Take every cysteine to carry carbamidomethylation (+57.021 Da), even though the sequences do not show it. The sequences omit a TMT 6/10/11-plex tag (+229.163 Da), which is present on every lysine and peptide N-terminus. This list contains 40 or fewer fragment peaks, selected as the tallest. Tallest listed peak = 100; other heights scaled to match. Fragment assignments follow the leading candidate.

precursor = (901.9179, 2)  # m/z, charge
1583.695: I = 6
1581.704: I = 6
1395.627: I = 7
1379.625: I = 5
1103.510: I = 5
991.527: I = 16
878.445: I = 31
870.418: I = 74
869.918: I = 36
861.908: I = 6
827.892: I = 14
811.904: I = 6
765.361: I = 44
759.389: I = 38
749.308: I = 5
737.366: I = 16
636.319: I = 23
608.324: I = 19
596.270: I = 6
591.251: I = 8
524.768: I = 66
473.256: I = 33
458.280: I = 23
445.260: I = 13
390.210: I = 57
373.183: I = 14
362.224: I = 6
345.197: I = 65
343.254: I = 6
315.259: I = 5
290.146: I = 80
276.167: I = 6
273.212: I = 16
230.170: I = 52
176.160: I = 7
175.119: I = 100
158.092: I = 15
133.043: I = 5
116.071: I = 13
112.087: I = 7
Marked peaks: 175.119 y1 +R; 276.167 y2 +T; 390.210 y3 +N; 345.197 b1 +D; 473.256 b2 +Q; 636.319 b3 +Y; 765.361 b4 +E; 878.445 b5 +L; 991.527 b6 +L; 158.092 y1-NH3; 373.183 y3-NH3; 1103.510 y9-CH4SO; 445.260 a2; 608.324 a3; 737.366 a4; 869.918 precursor-CH4SO^2; 112.087 imm R-NH3; 133.043 imm C(cam); 230.170 tag ion; 870.418 precursor-CH4SO^2 isotope
Best hit: DQYELLCM(ox)DNTR, very strong, 99%
Monoisotopic mass: 1801.8178 Da
Precursor error: +1.9 ppm
Intensity explained: 66%
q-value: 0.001
Neutral mass: 1801.821 Da
Residues whose order the peaks leave open: C7-D9

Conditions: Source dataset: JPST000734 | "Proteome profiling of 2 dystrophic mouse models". Material from Mus musculus was analysed. Sample conditions: strain: C57BL/6 background; material: tibialis anterior muscle; health: mixed: healthy and Duchenne muscular dystrophy models; multiplexed genotypes: wild type, mdx, mdx52 (3 mice each); fraction: IEF fraction 09. The proteins underwent trypsin digestion. The instrument was Q Exactive, and the fragmentation method was HCD.